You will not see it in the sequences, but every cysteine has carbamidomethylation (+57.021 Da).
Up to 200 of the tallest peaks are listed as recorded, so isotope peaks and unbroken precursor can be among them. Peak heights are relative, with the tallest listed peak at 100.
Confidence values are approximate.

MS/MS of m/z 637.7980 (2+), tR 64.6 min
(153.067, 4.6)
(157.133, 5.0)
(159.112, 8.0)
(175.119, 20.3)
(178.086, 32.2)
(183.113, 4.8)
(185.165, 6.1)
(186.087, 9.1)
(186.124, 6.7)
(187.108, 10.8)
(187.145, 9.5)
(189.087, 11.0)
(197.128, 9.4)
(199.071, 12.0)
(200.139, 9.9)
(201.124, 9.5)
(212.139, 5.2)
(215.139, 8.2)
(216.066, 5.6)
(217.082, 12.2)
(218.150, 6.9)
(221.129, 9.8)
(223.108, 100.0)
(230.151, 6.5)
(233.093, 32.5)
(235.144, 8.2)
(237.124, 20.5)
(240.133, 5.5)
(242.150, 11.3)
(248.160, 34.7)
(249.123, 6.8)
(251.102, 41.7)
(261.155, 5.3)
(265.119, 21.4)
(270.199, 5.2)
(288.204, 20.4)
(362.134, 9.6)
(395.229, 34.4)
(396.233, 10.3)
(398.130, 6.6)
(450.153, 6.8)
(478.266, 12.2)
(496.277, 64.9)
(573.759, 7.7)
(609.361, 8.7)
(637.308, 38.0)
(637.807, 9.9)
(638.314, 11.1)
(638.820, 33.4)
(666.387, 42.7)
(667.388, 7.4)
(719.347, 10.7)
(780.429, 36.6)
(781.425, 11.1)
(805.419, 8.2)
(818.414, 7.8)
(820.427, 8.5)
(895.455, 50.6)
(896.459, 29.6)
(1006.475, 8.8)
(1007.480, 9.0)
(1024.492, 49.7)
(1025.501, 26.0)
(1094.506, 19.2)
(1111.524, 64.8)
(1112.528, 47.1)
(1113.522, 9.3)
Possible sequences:
1) YSEDNGLTFTK | 0.99
Molecular formula: C56H83N13O21 | Calculated mass: 1273.5826 Da | Error: -0.9 ppm | Share of listed intensity explained: 67% | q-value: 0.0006 | Residues the ladder does not order: T10-K11
Peak assignments: internal LT-CO = 187.15, internal SE-CO = 189.09, internal LT-H2O = 197.13, internal SE-H2O = 199.07, internal LT = 215.14, internal SE = 217.08, internal TF-CO = 221.13, a2 = 223.11, y2-H2O = 230.15, b2-H2O = 233.09, y2 = 248.16, internal TF = 249.12, b2 = 251.10, b3-H2O = 362.13, y3 = 395.23, y3 13C = 396.23, y4-H2O = 478.27, y4 = 496.28, y5 = 609.36, y6 = 666.39, y6 13C = 667.39, y7 = 780.43, y8 = 895.46, y8 13C = 896.46, y9-H2O = 1006.48, y9-NH3 = 1007.48, y9 = 1024.49, y9 13C = 1025.50, y10-NH3 = 1094.51, y10 = 1111.52, y10 13C = 1112.53, y10 13C2 = 1113.52

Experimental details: The peptides come from proteins digested with trypsin. MS/MS acquired on Q Exactive.